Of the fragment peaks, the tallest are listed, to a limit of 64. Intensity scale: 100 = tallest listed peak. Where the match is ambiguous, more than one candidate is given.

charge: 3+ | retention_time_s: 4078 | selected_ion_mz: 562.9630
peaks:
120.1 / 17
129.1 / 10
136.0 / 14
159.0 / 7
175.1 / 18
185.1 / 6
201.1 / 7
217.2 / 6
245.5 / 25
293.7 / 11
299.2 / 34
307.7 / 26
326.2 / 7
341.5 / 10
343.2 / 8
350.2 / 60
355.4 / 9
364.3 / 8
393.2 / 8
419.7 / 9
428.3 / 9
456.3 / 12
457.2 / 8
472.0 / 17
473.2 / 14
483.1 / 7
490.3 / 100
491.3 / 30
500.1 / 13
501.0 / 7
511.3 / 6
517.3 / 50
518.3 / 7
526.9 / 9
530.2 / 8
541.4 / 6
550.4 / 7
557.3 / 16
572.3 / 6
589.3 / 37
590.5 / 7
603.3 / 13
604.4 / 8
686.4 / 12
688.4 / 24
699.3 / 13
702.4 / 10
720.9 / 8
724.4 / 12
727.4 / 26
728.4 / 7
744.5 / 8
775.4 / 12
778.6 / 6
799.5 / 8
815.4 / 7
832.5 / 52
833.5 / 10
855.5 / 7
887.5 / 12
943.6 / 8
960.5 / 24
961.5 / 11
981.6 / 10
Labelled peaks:
490.3 y4
832.5 y8
517.3 b4
589.3 y5
491.3 y4 iso1
307.7 b5^2
727.4 b6
960.5 y9
688.4 y6
175.1 y1
120.1 F immonium
557.3 precursor-H2O^3
500.1 b9^2 or b4-NH3
699.3 a6
775.4 y7
961.5 y9 iso1
833.5 y8 iso1
428.3 b7^2
943.6 y9-NH3
393.2 y3
720.9 y13^2
364.3 b6^2
728.4 b6 iso1
855.5 b7
590.5 y5 iso1
518.3 b4 iso1
778.6 y14^2
572.3 y5-NH3
Suggested sequence: MDRNPLQGSVVPFAR
Estimated confidence: secure, 99%
Lower-ranked matches: none
Monoisotopic mass: 1685.8672 Da
Precursor error: +0.0 ppm
Matched intensity: 57%
Cleavages seen: 12 of 14
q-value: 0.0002
Observed mass: 1685.867 Da

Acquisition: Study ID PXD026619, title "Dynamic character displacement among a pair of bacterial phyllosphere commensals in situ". Species in the dataset: Rhizobium sp. Leaf68 and Sphingomonas sp. Leaf257. Cleavage enzyme: trypsin. Which instrument and fragmentation? Orbitrap Fusion and HCD. The fragment scans are low resolution (about ±0.5 m/z).